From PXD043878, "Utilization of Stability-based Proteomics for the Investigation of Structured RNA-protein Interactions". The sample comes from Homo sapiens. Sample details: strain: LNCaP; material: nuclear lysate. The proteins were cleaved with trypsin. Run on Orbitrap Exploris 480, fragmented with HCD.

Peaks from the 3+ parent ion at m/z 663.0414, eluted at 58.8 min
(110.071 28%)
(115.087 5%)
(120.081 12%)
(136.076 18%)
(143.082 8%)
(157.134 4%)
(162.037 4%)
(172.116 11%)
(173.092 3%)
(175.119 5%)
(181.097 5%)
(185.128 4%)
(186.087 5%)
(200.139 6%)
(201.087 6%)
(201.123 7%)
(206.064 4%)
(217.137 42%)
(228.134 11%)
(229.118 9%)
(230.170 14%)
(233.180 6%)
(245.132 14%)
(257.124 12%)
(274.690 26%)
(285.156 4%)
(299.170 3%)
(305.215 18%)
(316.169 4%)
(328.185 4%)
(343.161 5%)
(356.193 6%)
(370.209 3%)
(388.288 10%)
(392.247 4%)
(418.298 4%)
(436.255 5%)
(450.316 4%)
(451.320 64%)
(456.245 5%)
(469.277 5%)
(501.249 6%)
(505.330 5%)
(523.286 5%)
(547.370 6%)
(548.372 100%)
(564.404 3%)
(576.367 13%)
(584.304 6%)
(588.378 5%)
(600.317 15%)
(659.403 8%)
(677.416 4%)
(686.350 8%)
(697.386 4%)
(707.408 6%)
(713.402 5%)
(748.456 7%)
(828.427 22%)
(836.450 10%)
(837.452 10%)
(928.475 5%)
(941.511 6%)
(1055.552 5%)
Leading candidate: MIAGQVLDINLAAEPK(+304.21) [secure]
Molecular formula: C82[13C]7H152N20[15N]2O26S
Precursor mass error: -6.1 ppm
Intensity explained: 67%
Bonds covered: 12 of 15
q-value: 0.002
Protein: Heterogeneous nuclear ribonucleoproteins C1/C2 (HNRNPC, P07910)
Species: Homo sapiens
Residues whose order the peaks leave open: M1-I2, G4-Q5, L11-A12
Fragment matches: 115.087 (internal AA-CO), 143.082 (internal AA), 157.134 (internal IA-CO), 173.092 (internal AE-CO), 185.128 (internal IA), 186.087 (internal GQ), 200.139 (internal QV-CO), 201.087 (internal AE), 201.123 (internal LD-CO), 217.137 (a2), 228.134 (internal QV), 229.118 (internal LD), 245.132 (b2), 257.124 (internal AGQ), 274.690 (y2++), 285.156 (internal GQV), 299.170 (internal NLA), 305.215 (tag ion), 316.169 (b3), 328.185 (internal VLD), 343.161 (internal DIN), 356.193 (internal AGQV), 370.209 (internal IAGQ), 451.320 (y1), 456.245 (internal QVLD), 501.249 (b5), 548.372 (y2), 600.317 (b6), 659.403 (y3-H2O), 677.416 (y3), 713.402 (b7), 748.456 (y4), 828.427 (b8), 941.511 (b9), 1055.552 (b10)